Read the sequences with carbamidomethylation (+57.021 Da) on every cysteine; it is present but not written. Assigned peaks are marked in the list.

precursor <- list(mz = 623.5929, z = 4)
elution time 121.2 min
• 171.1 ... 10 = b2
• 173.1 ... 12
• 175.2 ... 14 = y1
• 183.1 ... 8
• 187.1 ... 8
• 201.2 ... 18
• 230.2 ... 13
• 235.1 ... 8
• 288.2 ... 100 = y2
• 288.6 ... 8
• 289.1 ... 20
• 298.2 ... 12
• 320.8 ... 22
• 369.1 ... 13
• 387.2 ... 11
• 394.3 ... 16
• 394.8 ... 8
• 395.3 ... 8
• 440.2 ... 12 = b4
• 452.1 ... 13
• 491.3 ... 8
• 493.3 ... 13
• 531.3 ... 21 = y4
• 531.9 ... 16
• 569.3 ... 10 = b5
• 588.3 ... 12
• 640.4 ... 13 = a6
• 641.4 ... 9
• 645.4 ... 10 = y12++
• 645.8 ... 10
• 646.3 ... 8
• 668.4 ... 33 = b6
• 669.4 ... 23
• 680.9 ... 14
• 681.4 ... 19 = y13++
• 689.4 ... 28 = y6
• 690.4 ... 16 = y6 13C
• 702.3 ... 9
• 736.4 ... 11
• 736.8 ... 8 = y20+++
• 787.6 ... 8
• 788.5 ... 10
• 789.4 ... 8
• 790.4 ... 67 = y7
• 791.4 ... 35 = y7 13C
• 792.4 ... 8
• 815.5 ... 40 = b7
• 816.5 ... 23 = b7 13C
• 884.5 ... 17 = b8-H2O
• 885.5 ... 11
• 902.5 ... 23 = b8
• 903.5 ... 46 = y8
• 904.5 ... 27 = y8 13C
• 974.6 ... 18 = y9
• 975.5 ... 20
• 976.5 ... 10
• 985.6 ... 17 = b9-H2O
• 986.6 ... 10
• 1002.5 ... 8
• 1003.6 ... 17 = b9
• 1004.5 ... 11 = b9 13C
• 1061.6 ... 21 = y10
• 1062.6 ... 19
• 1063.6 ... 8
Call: LGIREVFSTQADLSAITGTKDLR 0.99
Mods: none
Molecular formula: C108H183N31O36
Calculated mass: 2490.3442 Da
Precursor error: -0.7 ppm
Intensity explained: 59%
Bond coverage: 18 of 22
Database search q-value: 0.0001
Precursor neutral mass: 2490.342 Da

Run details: The sample was sourced from Mus musculus. The peptides come from proteins digested with trypsin. MS2 resolution: low (0.5 m/z tolerance).